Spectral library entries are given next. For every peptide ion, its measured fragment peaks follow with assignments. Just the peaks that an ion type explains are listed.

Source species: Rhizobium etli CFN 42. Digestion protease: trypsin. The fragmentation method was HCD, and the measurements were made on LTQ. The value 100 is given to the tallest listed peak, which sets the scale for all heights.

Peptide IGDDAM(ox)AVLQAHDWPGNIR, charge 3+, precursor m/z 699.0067
110.07	38	immonium H
171.11	32	b2
175.12	76	y1
286.14	22	b3
288.08	26	int. GDD
313.19	25	int. LQA
359.12	22	int. GDDA
401.17	26	b4
556.32	98	y5
653.84	59	y11²⁺
703.37	48	y12²⁺
738.89	77	y13²⁺
742.40	100	y6
812.41	54	y14²⁺
847.93	40	y15²⁺
857.43	55	y7
959.46	71	y18-CH4SO²⁺
991.47	91	y18²⁺
994.49	65	y8
1193.58	51	y10
1306.67	61	y11
Match confidence: firm, 99%

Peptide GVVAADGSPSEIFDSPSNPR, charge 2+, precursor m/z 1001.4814
129.10	5	a2
175.12	32	y1
256.17	19	b3
272.17	13	y2
327.20	15	b4
570.30	17	y5
772.36	7	y7
919.43	18	y8
1032.51	17	y9
1345.64	100	b14
1432.67	12	b15
1489.70	20	y14
1604.72	14	y15
1605.72	19	y15 isotope
Match confidence: firm, 99%

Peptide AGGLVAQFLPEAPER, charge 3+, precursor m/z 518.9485
120.08	30	immonium F
175.12	19	y1
271.18	6	a4
299.17	12	b4
347.17	5	int. AQF
349.68	27	y6²⁺
398.24	6	b5
401.22	8	y3
469.28	6	b6
472.25	22	y4
597.34	12	b7
601.30	11	y5
698.35	100	y6
744.40	17	b8
811.43	5	y7
958.50	6	y8
Match confidence: firm, 99%